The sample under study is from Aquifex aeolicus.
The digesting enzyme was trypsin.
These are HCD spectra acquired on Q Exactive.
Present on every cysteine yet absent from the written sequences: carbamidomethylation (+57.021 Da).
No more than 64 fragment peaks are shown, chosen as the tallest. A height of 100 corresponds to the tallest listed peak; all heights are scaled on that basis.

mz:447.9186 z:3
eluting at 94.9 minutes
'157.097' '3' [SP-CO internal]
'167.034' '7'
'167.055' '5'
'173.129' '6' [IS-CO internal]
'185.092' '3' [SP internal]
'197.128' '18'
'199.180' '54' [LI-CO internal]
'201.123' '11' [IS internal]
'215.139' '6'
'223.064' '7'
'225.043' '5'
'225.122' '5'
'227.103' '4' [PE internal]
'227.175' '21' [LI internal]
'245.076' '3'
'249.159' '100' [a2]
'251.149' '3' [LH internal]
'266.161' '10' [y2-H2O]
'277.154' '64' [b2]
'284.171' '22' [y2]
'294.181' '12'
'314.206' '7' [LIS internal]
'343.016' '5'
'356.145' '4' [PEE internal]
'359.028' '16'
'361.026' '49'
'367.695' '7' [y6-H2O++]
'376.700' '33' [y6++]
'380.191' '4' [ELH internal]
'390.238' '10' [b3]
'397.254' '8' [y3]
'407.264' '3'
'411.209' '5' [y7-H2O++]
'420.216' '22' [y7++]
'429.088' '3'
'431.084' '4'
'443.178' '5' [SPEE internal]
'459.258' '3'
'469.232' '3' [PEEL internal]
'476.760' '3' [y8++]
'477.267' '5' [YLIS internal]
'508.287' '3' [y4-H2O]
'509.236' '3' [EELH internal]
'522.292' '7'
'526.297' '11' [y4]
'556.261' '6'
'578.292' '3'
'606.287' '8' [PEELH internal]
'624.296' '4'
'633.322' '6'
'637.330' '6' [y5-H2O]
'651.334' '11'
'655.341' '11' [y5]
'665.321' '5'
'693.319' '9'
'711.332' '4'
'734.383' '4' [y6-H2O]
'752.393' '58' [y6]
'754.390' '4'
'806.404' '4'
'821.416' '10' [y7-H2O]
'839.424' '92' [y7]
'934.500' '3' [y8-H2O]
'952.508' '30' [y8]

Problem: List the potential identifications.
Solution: IYLISPEELHK
Conf.: secure, 99%